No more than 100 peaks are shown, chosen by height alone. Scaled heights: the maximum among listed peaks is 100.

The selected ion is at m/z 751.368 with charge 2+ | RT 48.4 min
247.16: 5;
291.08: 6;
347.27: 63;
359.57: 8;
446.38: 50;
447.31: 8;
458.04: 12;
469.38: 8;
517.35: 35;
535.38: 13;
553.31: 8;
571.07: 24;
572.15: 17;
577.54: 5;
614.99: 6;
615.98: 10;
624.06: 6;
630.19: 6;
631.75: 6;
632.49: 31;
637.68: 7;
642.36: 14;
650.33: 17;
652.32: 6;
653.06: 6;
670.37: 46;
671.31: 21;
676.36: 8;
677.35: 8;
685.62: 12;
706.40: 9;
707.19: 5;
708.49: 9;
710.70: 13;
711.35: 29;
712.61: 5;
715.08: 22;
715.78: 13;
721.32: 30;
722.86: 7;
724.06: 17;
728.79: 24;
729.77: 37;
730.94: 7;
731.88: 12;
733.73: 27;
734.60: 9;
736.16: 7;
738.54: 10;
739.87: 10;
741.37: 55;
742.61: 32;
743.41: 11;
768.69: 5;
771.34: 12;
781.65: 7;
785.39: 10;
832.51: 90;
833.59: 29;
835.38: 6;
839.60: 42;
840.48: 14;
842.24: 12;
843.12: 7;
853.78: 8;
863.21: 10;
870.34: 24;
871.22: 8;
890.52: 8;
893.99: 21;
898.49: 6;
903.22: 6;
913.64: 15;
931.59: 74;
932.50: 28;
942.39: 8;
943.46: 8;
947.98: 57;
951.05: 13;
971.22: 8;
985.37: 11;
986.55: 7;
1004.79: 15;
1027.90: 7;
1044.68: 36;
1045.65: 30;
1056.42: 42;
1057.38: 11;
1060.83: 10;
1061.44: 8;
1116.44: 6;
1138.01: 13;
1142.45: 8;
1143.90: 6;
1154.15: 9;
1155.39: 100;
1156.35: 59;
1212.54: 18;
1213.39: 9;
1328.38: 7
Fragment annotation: 832.51 is y(8), 931.59 is y(9), 347.27 is y(3), 741.37 is b(7), 446.38 is y(4), 670.37 is b(6), 1056.42 is b(10), 1044.68 is y(10), 517.35 is y(5), 632.49 is y(6), 833.59 is y(8) 13C, 932.50 is y(9) 13C, 870.34 is b(8), 671.31 is b(6) 13C, 1212.54 is b(12), 642.36 is a(6), 985.37 is b(9), 1057.38 is b(10) 13C, 1213.39 is b(12) 13C, 447.31 is y(4) 13C, 553.31 is b(5)-H2O, 871.22 is b(8) 13C, 986.55 is b(9) 13C, 652.32 is b(6)-H2O
Putative peptide: GWDVIVAEDAVGDR
Posterior probability: 99%
Mods: none; Elemental formula: C65H100N18O23; Share of listed intensity explained: 40%; Bond coverage: 9 of 13; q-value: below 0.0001; Observed mass: 1500.721 Da; Residues whose order the peaks leave open: G1-V4, D13-R14

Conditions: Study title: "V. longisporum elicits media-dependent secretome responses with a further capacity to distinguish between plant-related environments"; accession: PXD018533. The sample was sourced from Verticillium longisporum. Sample conditions: strain: Vl43; material: culture supernatant (exoproteome); medium: simulated xylem medium; time: 4 days in test medium after 4 days pre-culture. The protein sample was treated with trypsin for digestion. Fragmentation was carried out by CID, with LTQ Orbitrap Velos as the instrument. Fragment m/z values are accurate only to about 0.5.